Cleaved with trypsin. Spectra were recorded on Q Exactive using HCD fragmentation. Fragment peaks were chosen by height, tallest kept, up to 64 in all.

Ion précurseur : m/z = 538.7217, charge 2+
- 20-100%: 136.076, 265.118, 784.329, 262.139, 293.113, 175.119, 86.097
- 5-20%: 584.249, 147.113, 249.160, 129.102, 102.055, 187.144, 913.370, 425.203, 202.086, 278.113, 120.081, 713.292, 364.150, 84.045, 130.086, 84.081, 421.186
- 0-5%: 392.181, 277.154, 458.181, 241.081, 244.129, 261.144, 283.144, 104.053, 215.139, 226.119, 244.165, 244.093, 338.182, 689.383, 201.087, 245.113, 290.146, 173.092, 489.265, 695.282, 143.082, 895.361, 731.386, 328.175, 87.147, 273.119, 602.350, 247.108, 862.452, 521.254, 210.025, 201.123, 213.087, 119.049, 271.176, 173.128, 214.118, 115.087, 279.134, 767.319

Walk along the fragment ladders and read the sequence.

The 2+ precursor ion, m/z 538.7217, has neutral mass 1075.429 Da.

From a start of water plus a proton (19.018), the y ions read from the C-terminal end:
y1 175.119: +156.101 = R
y2 290.146: +115.027 = D
y3 421.186: +131.040 = M
y4 584.249: +163.063 = Y
y5 713.292: +129.043 = E
y6 784.329: +71.037 = A
y7 913.370: +129.041 = E
Interval from the last y ion to the full peptide (MH+): 163.07 = Y

b ions in order from the N-terminus, measured from a proton (1.007):
b2 293.113: +292.106 = perhaps E + Y (order unknown)
b3 364.150: +71.037 = A

The peptide matched here is YEAEYMDR; its mass is calculated as 1075.428 Da.

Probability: 99%
Marked peaks:
- 84.045: imm E-H2O
- 102.055: imm E
- 104.053: imm M
- 136.076: imm Y
- 173.092: int. EA-CO
- 175.119: y1
- 201.087: int. EA
- 265.118: a2
- 273.119: y2-NH3
- 290.146: y2
- 293.113: b2
- 364.150: b3
- 421.186: y3
- 584.249: y4
- 695.282: y5-H2O
- 713.292: y5
- 784.329: y6
- 895.361: y7-H2O
- 913.370: y7